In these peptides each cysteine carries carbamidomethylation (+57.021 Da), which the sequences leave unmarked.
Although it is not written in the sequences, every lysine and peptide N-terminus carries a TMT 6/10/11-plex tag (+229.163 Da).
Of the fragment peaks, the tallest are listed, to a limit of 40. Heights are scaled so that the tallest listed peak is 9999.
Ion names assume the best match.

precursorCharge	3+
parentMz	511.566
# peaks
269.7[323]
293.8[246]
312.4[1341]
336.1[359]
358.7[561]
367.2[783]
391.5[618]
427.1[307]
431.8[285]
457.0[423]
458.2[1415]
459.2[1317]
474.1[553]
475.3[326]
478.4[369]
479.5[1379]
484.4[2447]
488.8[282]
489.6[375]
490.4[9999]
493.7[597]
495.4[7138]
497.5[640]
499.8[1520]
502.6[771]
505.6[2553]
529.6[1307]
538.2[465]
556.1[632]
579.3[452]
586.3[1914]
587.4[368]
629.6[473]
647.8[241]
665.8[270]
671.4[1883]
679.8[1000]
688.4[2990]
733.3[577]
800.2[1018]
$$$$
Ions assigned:
mz,ion
427.1,y3 +DHR
556.1,y4 +E
336.1,y5++ +D
800.2,y6 +E
474.1,y7++ +M(+15.99)
458.2,b2 +ID
586.3,b3 +Q
733.3,b4 +M(+15.99)
431.8,b5++ +E
679.8,b9++
529.6,y8-NH3++ or y8-H2O++
505.6,precursor-H2O+++
587.4,b3 isotope
ID: IDQM(+15.99)EDEDHR (99%)
Elemental formula: C58[13C]4H98N17[15N]O25S
Cleavages seen: 7 of 9
Observed mass: 1531.676 Da

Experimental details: The biological material was derived from Saccharomyces cerevisiae. Yeast proteome changes during the heat shock response were quantified with TMT 2-plex labelling to assess the precision of peptide-level quantitation using multinotch MS3. Each labelled mix combines two conditions, was fractionated by basic-pH reversed-phase chromatography, and was analysed as a series of fractions; three such experiments were run. Experimental condition: run type: fraction series; method: TMT 2-plex, multinotch SPS-MS3, Orbitrap Fusion; fraction: fraction 6. Fragments were measured at unit resolution, so match them within 0.5 m/z.